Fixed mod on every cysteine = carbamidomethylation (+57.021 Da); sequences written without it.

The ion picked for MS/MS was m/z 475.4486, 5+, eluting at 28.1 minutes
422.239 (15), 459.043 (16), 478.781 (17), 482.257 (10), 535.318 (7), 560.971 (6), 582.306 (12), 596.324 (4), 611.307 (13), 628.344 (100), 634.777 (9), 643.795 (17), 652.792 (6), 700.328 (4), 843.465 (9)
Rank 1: EKEIEM[Oxidation]QREDLLSKPENIR
Assignment confidence: 90%
PTMs: oxidation on M6 | Formula: C99H169N29O36S | Precursor error: +2.5 ppm | Bonds covered: 5 of 18 | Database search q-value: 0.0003 | Precursor neutral mass: 2372.207 Da
Fragment assignments: 422.239 -> y7 2+; 478.781 -> y8 2+; 482.257 -> b4-H2O; 535.318 -> y9 2+; 582.306 -> y14 3+; 611.307 -> b5-H2O; 628.344 -> y5; 643.795 -> b10-H2O 2+; 652.792 -> b10 2+; 700.328 -> b11-H2O 2+; 843.465 -> y7

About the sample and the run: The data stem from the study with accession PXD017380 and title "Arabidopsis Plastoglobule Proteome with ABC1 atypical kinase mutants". The biological material was derived from Arabidopsis thaliana. Sample details: strain: Col-0; time: 2.5 weeks growth; medium: soil, 16 hour photoperiod. Digestion of the proteins employed trypsin. Instrument = Q Exactive.